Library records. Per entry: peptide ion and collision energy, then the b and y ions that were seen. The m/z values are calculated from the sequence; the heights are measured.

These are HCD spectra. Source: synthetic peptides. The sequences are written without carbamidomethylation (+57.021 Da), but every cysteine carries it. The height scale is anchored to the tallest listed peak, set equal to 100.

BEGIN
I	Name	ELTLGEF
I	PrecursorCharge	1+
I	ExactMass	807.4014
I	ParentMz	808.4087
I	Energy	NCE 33
M/Z	Abund	assignment
166.086	27.9	y1
243.134	57.4	b2
295.129	11.5	y2
344.182	100.0	b3
352.150	21.3	y3
465.234	14.8	y4
514.287	16.4	b5
566.282	6.6	y5
643.330	13.1	b6
END

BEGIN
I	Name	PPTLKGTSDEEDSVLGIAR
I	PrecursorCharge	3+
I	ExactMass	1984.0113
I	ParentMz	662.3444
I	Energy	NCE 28
M/Z	Abund	assignment
175.119	7.0	y1
246.156	9.0	y2
359.240	7.0	y3
409.245	6.0	b4
416.262	72.0	y4
449.237	16.0	b9^2
513.759	7.0	b10^2
529.346	100.0	y5
537.340	7.0	b5
578.280	23.0	b11^2
628.414	22.0	y6
635.794	50.0	b12^2
679.310	30.0	b13^2
715.446	31.0	y7
728.844	19.0	b14^2
785.386	7.0	b15^2
788.894	2.0	y15^2
813.896	6.0	b16^2
830.473	38.0	y8
895.960	6.0	y17^2
897.468	8.0	b9
944.487	26.0	y18^2
959.516	14.0	y9
1026.510	3.0	b10
1088.558	6.0	y10
1155.553	2.0	b11
1357.612	3.0	b13
END

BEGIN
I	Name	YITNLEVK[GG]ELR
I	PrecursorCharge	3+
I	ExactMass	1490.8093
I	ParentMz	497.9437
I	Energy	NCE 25
M/Z	Abund	assignment
175.119	8.0	y1
277.155	23.0	b2
288.203	11.0	y2
330.195	9.0	y4^2
378.202	2.0	b3
379.730	13.0	y5^2
417.246	18.0	y3
444.251	2.0	y6^2
500.793	12.0	y7^2
557.814	10.0	y8^2
605.329	6.0	b5
608.338	100.0	y9^2
659.383	27.0	y4
664.880	17.0	y10^2
734.372	4.0	b6
758.452	22.0	y5
887.495	17.0	y6
1000.579	9.0	y7
1114.621	2.0	y8
END

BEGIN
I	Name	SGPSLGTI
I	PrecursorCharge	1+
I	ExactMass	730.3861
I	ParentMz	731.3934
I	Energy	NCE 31
M/Z	Abund	assignment
233.150	18.9	y2
242.114	56.7	b3
329.146	78.4	b4
403.255	21.6	y4
442.230	78.4	b5
499.251	21.6	b6
587.340	100.0	y6
600.299	35.1	b7
END

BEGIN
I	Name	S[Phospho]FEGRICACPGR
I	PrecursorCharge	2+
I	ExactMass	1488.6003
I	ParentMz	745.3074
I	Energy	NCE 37
M/Z	Abund	assignment
175.119	37.0	y1
329.193	27.0	y3
489.224	12.0	y4
495.242	4.0	y8^2
523.753	79.0	y9^2
560.261	19.0	y5
588.274	12.0	y10^2
661.808	100.0	y11^2
720.292	43.0	y6
833.376	46.0	y7
END

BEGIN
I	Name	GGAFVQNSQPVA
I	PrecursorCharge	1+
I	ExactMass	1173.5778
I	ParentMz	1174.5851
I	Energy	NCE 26
M/Z	Abund	assignment
189.123	7.0	y2
286.176	47.0	y3
333.156	25.0	b4
414.235	16.0	y4
432.224	32.0	b5
560.283	35.0	b6
615.310	9.0	y6
674.326	25.0	b7
743.368	39.0	y7
761.358	52.0	b8
842.437	9.0	y8
889.416	100.0	b9
986.469	10.0	b10
1085.537	25.0	b11
END

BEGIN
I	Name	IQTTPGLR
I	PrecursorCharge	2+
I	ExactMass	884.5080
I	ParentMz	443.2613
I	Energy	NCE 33
M/Z	Abund	assignment
175.119	47.0	y1
221.642	6.0	y4^2
242.150	16.0	b2
288.203	2.0	y2
343.198	2.0	b3
345.224	4.0	y3
442.277	35.0	y4
543.325	14.0	y5
644.373	100.0	y6
772.431	21.0	y7
END

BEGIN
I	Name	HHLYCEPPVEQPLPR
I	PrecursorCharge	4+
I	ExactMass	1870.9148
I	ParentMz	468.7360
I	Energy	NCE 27
M/Z	Abund	assignment
175.119	8.0	y1
241.658	11.0	y4^2
272.172	22.0	y2
275.125	6.0	b2
356.155	3.0	b5^2
385.256	4.0	y3
388.209	8.0	b3
420.677	16.0	b6^2
469.203	100.0	b7^2
482.309	98.0	y4
516.795	9.0	y9^2
517.729	20.0	b8^2
551.273	16.0	b4
567.263	8.0	b9^2
610.367	10.0	y5
631.785	3.0	b10^2
711.303	7.0	b5
739.410	8.0	y6
840.346	23.0	b6
937.398	6.0	b7
1133.520	2.0	b9
END

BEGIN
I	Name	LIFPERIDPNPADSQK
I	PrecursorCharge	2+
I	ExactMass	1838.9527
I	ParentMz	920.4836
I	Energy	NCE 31
M/Z	Abund	assignment
147.113	10.0	y1
227.175	24.0	b2
275.171	6.0	y2
362.203	32.0	y3
374.244	3.0	b3
477.230	14.0	y4
598.327	3.0	b10^2
645.320	37.0	y6
733.865	18.0	y13^2
756.440	3.0	b6
807.400	22.0	y14^2
856.416	74.0	y8
869.524	3.0	b7
984.551	100.0	b8
1195.647	31.0	b10
1363.737	6.0	b12
1466.723	9.0	y13
1478.764	20.0	b13
1693.854	3.0	b15
END